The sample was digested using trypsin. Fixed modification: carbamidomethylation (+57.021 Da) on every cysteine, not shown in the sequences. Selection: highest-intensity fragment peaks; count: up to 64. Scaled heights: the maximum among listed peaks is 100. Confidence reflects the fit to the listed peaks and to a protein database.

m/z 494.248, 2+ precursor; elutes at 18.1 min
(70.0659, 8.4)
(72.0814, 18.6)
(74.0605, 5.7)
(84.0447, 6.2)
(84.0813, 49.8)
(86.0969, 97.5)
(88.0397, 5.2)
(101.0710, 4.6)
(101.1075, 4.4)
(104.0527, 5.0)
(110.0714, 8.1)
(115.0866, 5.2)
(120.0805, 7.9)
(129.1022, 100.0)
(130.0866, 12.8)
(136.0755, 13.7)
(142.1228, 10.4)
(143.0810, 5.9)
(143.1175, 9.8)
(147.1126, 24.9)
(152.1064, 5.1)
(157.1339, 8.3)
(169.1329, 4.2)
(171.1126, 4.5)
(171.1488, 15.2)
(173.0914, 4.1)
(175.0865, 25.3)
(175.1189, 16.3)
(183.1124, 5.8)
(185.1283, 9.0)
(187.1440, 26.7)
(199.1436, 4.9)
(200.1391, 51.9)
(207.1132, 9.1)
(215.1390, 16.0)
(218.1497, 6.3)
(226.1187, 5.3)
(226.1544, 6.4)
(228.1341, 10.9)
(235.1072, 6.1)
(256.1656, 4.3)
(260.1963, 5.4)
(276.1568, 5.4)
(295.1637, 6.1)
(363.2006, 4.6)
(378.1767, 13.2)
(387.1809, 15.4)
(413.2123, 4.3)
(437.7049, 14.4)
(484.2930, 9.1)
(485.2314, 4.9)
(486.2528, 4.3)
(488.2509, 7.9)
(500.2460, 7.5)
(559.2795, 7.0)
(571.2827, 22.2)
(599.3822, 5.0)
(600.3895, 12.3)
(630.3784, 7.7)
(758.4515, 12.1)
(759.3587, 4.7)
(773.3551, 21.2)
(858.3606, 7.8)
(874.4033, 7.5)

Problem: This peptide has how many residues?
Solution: A total of 8 residues.

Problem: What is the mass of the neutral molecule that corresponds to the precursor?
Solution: Multiplying (m/z − 1.00728) by 2 gives a neutral mass of 986.481 Da.

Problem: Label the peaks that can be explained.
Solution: 147.1126 -> y1; 276.1568 -> y2; 413.2123 -> y3; 500.2460 -> y4; 571.2827 -> y5; 773.3551 -> y6; 387.1809 -> y6(2+); 874.4033 -> y7; 437.7049 -> y7(2+); 215.1390 -> b2; 488.2509 -> b4; 129.1022 -> y1-H2O; 130.0866 -> y1-NH3; 378.1767 -> y6-H2O(2+); 187.1440 -> a2; 74.0605 -> immonium T; 84.0447 -> immonium E-H2O; 84.0813 -> immonium K-NH3; 86.0969 -> immonium L/I; 101.1075 -> immonium K; 110.0714 -> immonium H

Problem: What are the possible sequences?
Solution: LTW(+15.99)ASHEK 90%

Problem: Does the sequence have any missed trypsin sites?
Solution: Zero missed sites.